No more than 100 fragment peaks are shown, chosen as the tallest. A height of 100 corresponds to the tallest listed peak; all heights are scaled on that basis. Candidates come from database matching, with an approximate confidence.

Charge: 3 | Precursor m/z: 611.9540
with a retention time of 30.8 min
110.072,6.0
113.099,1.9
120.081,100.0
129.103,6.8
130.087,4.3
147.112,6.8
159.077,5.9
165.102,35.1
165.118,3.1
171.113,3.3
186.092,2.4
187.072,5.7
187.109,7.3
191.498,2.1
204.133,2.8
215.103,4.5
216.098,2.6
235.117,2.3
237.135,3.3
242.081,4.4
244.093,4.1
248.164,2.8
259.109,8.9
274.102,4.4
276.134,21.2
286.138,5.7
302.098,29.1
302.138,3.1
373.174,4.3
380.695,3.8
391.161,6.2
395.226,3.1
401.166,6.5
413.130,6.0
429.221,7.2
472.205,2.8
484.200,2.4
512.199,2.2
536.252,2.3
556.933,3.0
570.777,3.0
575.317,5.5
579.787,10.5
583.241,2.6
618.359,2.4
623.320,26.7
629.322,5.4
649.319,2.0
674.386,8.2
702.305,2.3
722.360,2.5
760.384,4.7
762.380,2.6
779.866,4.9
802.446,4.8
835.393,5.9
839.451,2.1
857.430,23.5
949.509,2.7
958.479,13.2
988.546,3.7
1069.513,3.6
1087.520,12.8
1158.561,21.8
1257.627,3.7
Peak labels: 147.11 = y1 +K; 248.16 = y2 +T; 395.23 = y3 +F; 623.32 = y5 +PM; 760.38 = y6 +H; 380.70 = y6^2; 857.43 = y7 +P; 429.22 = y7^2; 958.48 = y8 +T; 1087.52 = y9 +E; 1158.56 = y10 +A; 579.79 = y10^2; 1257.63 = y11 +V; 629.32 = y11^2; 722.36 = y13^2 +AD; 779.87 = y14^2 +D; 276.13 = b2 +FQ; 391.16 = b3 +D; 129.10 = y1-18; 130.09 = y1-17; 1069.51 = y9-18; 570.78 = y10-18^2; 835.39 = y15-17^2; 259.11 = b2-17; 159.08 = int DA-28; 171.11 = int VA; 187.07 = int DA; 187.11 = int DV-28; 215.10 = int DV; 216.10 = int QD-28; 235.12 = int PH; 244.09 = int QD; 286.14 = int ADV; 302.10 = int DAD; 401.17 = int DADV; 110.07 = imm H; 120.08 = imm F
Interpretation: FQDADVAETPHPMFTK (confidence 99%)
Modified residues: none
Theoretical neutral mass: 1832.8403 Da
Intensity explained: 76%
Cleavages seen: 12 of 15
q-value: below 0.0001

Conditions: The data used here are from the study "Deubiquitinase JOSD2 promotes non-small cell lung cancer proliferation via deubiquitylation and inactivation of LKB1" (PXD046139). Taxon: Homo sapiens. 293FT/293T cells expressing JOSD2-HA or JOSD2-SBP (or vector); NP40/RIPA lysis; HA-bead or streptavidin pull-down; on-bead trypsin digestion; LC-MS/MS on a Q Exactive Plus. Sample conditions: material: cell lysate affinity pull-down. The enzyme used for digestion was trypsin. Acquisition: HCD on Q Exactive Plus.